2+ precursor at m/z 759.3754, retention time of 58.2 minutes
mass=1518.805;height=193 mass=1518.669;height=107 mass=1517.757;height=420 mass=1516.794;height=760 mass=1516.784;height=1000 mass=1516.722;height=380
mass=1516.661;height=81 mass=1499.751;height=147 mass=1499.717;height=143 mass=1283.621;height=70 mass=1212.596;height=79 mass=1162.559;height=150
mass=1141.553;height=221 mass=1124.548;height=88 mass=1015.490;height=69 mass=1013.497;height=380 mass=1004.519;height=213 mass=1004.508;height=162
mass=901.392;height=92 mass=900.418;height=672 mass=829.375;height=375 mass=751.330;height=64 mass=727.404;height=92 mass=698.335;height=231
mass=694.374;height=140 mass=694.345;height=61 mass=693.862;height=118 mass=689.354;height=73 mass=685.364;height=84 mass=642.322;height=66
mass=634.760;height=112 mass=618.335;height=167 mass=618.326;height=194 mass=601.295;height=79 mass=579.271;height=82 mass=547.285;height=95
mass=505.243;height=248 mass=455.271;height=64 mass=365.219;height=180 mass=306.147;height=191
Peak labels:
  698.335 y6
  829.375 y7
  900.418 y8
  1013.497 y9
  1141.553 y10
  1212.596 y11
  1283.621 y12
  642.322 y12++
  306.147 b3
  505.243 b5
  618.326 b6
  689.354 b7
  579.271 y5-H2O
  1124.548 y10-NH3
  601.295 b6-NH3
Sequence: YAAAQIAMTAESYK
Confidence: 99%
Modifications: none
Theoretical neutral mass: 1516.7232 Da
Share of listed intensity explained: 37%
Bond coverage: 7 of 13

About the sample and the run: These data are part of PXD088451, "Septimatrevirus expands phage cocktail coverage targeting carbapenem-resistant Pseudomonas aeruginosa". Septimatrevirus and Pbunavirus phages were isolated and characterized for host range against carbapenem-resistant Pseudomonas aeruginosa, cytotoxicity and cocktail stability. Proteomics was used to characterize a purified phage preparation (virion proteins); a single run is deposited. Proteins extracted in SDT buffer at 95°C, FASP digestion with trypsin, peptides extracted with formic acid/acetonitrile into PEG-preloaded vials; nanoLC (RSLC, 2-column, 108 min) DDA on timsTOF HT. The peptides result from digestion with trypsin. Data were collected on timsTOF HT.